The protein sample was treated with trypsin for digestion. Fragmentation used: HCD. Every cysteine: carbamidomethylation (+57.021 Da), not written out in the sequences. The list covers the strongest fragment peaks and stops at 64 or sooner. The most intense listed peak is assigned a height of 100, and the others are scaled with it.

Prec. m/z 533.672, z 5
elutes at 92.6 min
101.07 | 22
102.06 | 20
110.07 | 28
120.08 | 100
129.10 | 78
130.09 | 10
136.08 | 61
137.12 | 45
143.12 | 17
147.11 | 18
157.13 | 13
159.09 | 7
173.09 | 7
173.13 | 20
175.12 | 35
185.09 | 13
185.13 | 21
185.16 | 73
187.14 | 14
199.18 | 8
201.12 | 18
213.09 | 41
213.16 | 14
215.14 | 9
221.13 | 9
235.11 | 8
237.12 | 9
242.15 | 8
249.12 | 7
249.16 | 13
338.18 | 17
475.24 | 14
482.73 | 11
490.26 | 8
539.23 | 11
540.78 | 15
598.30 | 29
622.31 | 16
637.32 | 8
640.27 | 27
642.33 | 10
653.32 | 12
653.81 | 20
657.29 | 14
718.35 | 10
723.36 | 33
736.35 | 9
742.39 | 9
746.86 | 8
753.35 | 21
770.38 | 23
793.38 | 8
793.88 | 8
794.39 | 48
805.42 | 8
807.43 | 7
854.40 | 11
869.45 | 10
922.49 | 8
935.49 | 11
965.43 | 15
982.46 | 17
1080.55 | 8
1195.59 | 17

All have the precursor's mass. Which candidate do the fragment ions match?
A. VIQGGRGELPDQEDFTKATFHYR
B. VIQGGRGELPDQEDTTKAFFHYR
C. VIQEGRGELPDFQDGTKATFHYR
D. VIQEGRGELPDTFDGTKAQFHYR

C, sequence VIQEGRGELPDFQDGTKATFHYR. How many b and y ions does each candidate match? 8 for A, 5 for B, 14 for C and 7 for D.

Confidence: 99%
Marked peaks:
m/z 120.08: F immonium
m/z 185.16: a2
m/z 136.08: Y immonium
m/z 794.39: y6
m/z 213.09: internal PD
m/z 175.12: y1
m/z 723.36: y5
m/z 598.30: y10(2+)
m/z 110.07: H immonium
m/z 101.07: Q immonium
m/z 102.06: E immonium
m/z 653.81: y11-NH3(2+)
m/z 1195.59: y10
m/z 338.18: y2
m/z 982.46: y17-H2O(2+)
m/z 622.31: y4
m/z 540.78: y9(2+)
m/z 213.16: b2
m/z 475.24: y3
m/z 185.09: internal PD-CO
m/z 653.32: y11-H2O(2+)
m/z 869.45: b8
m/z 221.13: internal TF-CO
m/z 793.88: y13(2+)+i
m/z 922.49: y7
m/z 242.15: internal IQ
m/z 1080.55: y9
m/z 793.38: y13(2+)
m/z 249.12: internal TF
m/z 173.09: internal AT